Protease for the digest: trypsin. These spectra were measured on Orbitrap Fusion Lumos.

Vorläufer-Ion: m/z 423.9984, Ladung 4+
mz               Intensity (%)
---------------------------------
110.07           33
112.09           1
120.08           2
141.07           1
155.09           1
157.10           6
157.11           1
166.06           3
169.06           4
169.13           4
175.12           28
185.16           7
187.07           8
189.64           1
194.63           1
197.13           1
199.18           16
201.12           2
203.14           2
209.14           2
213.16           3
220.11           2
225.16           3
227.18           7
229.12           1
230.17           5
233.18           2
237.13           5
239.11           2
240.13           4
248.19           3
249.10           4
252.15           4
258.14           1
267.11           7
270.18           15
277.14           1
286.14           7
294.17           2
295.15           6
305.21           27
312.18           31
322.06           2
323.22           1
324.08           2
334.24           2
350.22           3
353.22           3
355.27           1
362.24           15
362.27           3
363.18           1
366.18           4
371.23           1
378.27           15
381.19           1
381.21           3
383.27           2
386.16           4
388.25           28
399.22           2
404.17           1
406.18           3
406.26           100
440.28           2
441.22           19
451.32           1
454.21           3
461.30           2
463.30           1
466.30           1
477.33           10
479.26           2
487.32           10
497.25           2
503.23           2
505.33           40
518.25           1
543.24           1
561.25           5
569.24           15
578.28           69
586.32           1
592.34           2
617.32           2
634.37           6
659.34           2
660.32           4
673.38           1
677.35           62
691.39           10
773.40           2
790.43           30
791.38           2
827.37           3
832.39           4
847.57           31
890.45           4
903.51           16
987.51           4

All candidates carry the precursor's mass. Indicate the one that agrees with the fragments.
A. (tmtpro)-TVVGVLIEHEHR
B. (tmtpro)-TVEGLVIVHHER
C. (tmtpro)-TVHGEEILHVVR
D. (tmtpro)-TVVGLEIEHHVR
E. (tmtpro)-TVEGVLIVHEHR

Candidate E.

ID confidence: 99%
Peak identities:
imm(H): 110.07
imm(R-NH3): 112.09
int GV: 157.10
y1-H2O: 157.11
int EG-H2O: 169.06
y1: 175.12
int VL-CO: 185.16
int EG: 187.07
int LI-CO: 199.18
int VE-CO: 201.12
int VH-CO: 209.14
int VL: 213.16
int LI: 227.18
int VE: 229.12
int VH: 237.13
int HE-CO: 239.11
int HE-H2O: 249.10
int HE: 267.11
int GVL: 270.18
int VEG: 286.14
y2-H2O: 294.17
y2-NH3: 295.15
cleaved tag: 305.21
y2: 312.18
int IVH: 350.22
int VHE: 366.18
a1: 378.27
int GVLI: 383.27
int HEH-H2O: 386.16
int EGVL: 399.22
int HEH: 404.17
b1: 406.26
y3: 441.22
int LIVH: 463.30
a2: 477.33
int IVHE: 479.26
b2-H2O: 487.32
int VHEH: 503.23
b2: 505.33
y4-NH3: 561.25
y4: 578.28
b3: 634.37
y5-H2O: 659.34
y5-NH3: 660.32
b4-H2O: 673.38
y5: 677.35
b4: 691.39
y6-NH3: 773.40
y6: 790.43
y7: 903.51